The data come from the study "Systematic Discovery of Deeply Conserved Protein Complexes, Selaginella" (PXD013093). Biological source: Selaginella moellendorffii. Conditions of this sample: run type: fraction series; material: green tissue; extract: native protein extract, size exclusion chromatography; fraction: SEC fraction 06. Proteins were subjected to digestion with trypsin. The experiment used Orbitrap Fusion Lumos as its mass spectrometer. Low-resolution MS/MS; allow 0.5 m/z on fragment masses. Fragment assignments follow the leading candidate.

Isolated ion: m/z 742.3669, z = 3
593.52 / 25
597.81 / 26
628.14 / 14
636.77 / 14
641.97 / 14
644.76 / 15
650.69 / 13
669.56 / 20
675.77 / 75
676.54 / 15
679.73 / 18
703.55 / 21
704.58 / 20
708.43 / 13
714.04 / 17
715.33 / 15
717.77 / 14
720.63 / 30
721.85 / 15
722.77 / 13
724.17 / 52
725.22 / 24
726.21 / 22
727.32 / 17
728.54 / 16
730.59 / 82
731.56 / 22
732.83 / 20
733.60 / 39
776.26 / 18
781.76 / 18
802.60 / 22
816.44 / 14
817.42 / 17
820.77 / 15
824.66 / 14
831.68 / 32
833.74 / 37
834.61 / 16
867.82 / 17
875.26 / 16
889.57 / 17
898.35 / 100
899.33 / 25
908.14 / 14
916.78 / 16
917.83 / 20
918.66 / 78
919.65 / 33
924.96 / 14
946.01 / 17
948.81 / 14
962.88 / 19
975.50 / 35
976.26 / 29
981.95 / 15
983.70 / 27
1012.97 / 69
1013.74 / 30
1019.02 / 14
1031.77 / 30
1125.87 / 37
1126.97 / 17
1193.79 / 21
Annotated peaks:
593.52 y5
730.59 y6
731.56 y6 M+1
831.68 y7
898.35 y15^2+ or b15^2+
918.66 y8
919.65 y8 M+1
962.88 y16^2+
1012.97 y17^2+
1031.77 y9
First choice: SITKEDLEN[+0.9840]YISTHYTGPR
Assignment confidence: 60%
Next best: SITKEDLENYISTHYTGPR at M+1 [25%]
Precursor neutral mass: 2224.079 Da